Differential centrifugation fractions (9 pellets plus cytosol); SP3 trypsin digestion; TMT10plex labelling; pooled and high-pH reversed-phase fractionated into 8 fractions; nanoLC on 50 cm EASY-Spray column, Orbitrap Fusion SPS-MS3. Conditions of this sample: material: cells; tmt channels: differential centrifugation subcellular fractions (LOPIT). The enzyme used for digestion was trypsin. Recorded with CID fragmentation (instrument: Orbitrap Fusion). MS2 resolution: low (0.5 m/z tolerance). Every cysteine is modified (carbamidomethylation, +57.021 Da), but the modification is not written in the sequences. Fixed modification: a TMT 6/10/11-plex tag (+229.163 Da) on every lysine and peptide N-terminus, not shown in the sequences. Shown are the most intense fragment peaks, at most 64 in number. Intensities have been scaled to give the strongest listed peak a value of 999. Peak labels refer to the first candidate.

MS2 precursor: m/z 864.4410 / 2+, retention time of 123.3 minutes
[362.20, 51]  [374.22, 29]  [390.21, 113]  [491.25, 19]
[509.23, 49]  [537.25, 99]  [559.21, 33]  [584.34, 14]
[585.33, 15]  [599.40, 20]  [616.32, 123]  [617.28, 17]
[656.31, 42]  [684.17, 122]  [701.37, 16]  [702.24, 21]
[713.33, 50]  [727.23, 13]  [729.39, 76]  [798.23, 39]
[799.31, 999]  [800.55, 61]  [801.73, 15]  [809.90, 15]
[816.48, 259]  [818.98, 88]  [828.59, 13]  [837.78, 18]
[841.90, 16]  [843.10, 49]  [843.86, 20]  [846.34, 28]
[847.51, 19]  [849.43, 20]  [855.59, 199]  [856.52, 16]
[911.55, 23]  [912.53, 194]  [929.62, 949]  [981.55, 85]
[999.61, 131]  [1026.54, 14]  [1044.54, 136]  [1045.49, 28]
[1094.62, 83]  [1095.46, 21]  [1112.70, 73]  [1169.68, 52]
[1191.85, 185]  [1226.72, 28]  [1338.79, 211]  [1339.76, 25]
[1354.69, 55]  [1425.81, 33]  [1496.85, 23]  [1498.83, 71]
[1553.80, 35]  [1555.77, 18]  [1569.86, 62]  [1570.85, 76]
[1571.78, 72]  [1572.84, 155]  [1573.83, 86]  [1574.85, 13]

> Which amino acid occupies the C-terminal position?
Arginine, written R.

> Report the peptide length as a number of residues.
A total of 14 residues.

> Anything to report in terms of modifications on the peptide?
No modifications to list.

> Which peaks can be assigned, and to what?
- 374.22: y4
- 559.21: y6 +GQ
- 616.32: y7 +G
- 729.39: y8 +I
- 816.48: y9 +S
- 929.62: y10 +I
- 1044.54: y11 +D
- 1191.85: y12 +F
- 1338.79: y13 +F
- 390.21: b1 +C
- 537.25: b2 +F
- 684.17: b3 +F
- 799.31: b4 +D
- 912.53: b5 +I
- 999.61: b6 +S
- 1112.70: b7 +I
- 1169.68: b8 +G
- 1226.72: b9 +G
- 1354.69: b10 +Q
- 1425.81: b11 +A
- 1496.85: b12 +A
- 1553.80: b13 +G
- 911.55: y10-H2O
- 981.55: b6-H2O
- 1094.62: b7-H2O
- 362.20: a1
- 509.23: a2
- 656.31: a3
- 855.59: p-H2O^2+
- 617.28: y7 13C
- 1045.49: y11 13C
- 1095.46: b7-H2O 13C
- 1339.76: y13 13C

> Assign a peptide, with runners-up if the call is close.
CFFDISIGGQAAGR
Estimated probability: 0.99
Not ruled out: none found